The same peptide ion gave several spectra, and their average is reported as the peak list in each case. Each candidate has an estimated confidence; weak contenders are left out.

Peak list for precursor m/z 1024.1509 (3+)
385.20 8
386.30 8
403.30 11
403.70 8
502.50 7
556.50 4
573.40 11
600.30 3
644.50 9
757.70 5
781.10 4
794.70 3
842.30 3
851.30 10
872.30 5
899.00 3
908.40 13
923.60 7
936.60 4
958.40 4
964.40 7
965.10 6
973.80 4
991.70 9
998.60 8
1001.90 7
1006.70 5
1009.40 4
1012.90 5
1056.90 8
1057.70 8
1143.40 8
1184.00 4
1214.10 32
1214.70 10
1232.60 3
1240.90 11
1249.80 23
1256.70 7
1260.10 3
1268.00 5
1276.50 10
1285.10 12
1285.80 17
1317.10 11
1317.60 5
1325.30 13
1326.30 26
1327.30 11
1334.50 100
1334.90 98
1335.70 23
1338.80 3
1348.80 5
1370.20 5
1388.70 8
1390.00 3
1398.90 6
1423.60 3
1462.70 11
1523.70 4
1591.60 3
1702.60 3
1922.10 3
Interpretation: SSSISENM(ox)NSGDYGQQILNASNIAAVQQK
Conf.: 0.90
PTMs: oxidation on M8
Elemental formula: C125H204N38O50S
Calculated monoisotopic mass: 3069.4309 Da
Explained intensity: 45%
Marked peaks:
385.20 8 y3-H2O
386.30 8 n/a
403.30 11 y3
403.70 8 n/a
502.50 7 y4
556.50 4 n/a
573.40 11 y5
600.30 3 n/a
644.50 9 y6
757.70 5 y7
781.10 4 n/a
794.70 3 n/a
842.30 3 n/a
851.30 10 b16++
872.30 5 n/a
899.00 3 b17-H2O++
908.40 13 n/a
923.60 7 y17++
936.60 4 n/a
958.40 4 n/a
964.40 7 b18++
965.10 6 n/a
973.80 4 n/a
991.70 9 n/a
998.60 8 n/a
1001.90 7 n/a
1006.70 5 n/a
1009.40 4 n/a
1012.90 5 n/a
1056.90 8 n/a
1057.70 8 n/a
1143.40 8 n/a
1184.00 4 y22++
1214.10 32 b23++
1214.70 10 n/a
1232.60 3 n/a
1240.90 11 y23++ or b24-H2O++
1249.80 23 b24++
1256.70 7 y12
1260.10 3 n/a
1268.00 5 n/a
1276.50 10 b25-H2O++
1285.10 12 b25++
1285.80 17 n/a
1317.10 11 n/a
1317.60 5 n/a
1325.30 13 n/a
1326.30 26 n/a
1327.30 11 n/a
1334.50 100 b26++
1334.90 98 n/a
1335.70 23 n/a
1338.80 3 n/a
1348.80 5 y25++
1370.20 5 n/a
1388.70 8 b13
1390.00 3 n/a
1398.90 6 b27++
1423.60 3 n/a
1462.70 11 b28++
1523.70 4 n/a
1591.60 3 n/a
1702.60 3 n/a
1922.10 3 n/a

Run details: Sample species: Schizosaccharomyces pombe. MS2 fragmentation method: CID. Fragments were measured at unit resolution, so match them within 0.5 m/z.